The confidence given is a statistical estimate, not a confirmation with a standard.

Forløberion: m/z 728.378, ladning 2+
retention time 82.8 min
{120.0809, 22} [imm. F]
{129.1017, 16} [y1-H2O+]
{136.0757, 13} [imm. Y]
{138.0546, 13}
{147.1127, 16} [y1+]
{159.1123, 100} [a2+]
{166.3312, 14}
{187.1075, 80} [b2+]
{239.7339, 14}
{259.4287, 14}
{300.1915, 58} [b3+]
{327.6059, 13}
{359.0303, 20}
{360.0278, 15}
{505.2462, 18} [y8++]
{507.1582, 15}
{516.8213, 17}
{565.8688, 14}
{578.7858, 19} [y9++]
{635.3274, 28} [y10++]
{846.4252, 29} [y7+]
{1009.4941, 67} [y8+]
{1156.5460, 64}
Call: SVIFYANKEQEK (prob. 90%)
Calculated monoisotopic mass: 1454.7405 Da
Explained intensity: 69%
Backbone bonds with an ion: 5 of 11
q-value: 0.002
Protein: peptide-methionine (S)-S-oxide reductase (TRIADDRAFT_53202, B3RNK9)
Protein positions: 148-159
Measured neutral mass: 1454.741 Da

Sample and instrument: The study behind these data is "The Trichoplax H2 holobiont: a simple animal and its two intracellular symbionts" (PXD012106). The sample derives from Trichoplax sp. H2. Sample details: material: whole animals. The peptides result from digestion with trypsin. Instrument used: Q Exactive. Fragmentation used: HCD.